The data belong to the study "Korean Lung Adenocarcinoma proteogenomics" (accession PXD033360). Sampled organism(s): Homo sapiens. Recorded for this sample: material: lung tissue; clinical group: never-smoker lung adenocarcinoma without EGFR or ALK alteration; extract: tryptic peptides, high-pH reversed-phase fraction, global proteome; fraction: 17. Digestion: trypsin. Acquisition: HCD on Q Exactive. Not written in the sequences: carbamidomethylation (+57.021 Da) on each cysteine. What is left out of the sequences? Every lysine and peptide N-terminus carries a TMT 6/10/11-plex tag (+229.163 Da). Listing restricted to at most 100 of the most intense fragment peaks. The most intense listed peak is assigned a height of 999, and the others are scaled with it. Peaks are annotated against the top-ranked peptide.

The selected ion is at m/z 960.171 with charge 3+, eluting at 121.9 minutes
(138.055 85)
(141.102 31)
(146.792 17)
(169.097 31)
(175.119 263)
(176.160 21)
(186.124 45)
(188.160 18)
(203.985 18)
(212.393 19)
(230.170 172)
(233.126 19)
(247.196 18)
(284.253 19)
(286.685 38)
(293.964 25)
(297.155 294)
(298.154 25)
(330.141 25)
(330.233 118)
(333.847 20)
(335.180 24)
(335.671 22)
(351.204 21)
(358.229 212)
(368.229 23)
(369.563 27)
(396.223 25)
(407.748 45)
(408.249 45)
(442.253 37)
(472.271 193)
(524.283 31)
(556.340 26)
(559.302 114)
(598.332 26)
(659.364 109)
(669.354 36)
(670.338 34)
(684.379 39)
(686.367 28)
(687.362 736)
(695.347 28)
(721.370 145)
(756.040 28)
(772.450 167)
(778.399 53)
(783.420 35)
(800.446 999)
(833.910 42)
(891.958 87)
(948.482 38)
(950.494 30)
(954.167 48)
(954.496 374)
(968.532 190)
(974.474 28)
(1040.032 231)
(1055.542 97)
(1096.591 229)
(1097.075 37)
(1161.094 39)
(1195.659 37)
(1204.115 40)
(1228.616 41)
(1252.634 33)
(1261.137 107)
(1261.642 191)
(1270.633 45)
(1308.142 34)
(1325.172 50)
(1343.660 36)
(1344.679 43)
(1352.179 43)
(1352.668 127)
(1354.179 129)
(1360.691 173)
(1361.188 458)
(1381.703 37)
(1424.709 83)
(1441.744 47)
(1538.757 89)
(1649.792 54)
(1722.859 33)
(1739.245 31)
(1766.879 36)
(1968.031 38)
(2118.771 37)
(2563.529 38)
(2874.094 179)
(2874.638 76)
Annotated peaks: 175.119 is y1, 286.685 is y4^2, 351.204 is y5^2, 407.748 is y6^2, 1441.744 is y12, 721.370 is y12^2, 778.399 is y13^2, 891.958 is y15^2, 1040.032 is y18^2, 1204.115 is y21^2, 1261.137 is y22^2, 358.229 is b1, 472.271 is b2, 559.302 is b3, 687.362 is b4, 800.446 is b5, 968.532 is b7, 1096.591 is b8, 1195.659 is b9, 442.253 is y3-NH3, 684.379 is y5-NH3, 1055.542 is y8-NH3, 1270.633 is y10-NH3, 1424.709 is y12-NH3, 1538.757 is y13-NH3, 833.910 is y14-NH3^2, 1252.634 is y22-NH3^2, 669.354 is b4-H2O, 670.338 is b4-NH3, 783.420 is b5-NH3, 330.233 is a1, 659.364 is a4, 772.450 is a5, 954.167 is parent-H2O^3, 954.496 is parent-NH3^3, 141.102 is internal-PA-CO, 169.097 is internal-PA, 297.155 is internal-PAQ, 330.141 is internal-NSQ, 396.223 is internal-PAQV, 524.283 is internal-PAQVQ, 230.170 is intact tag, 408.249 is y6^2+i, 1261.642 is y22^2+i
Peptide: QNSQLPAQVQNGPSQEELEIQRR, 0.98
Molecular formula: C117[13C]4H201N38[15N]O42 | Monoisotopic mass: 2877.4896 Da | Intensity explained: 71% | Cleavages seen: 14 of 22 | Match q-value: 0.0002 | Protein: Protein enabled homolog (ENAH, Q8N8S7) | Location: 123-145 | Protein's organism: Homo sapiens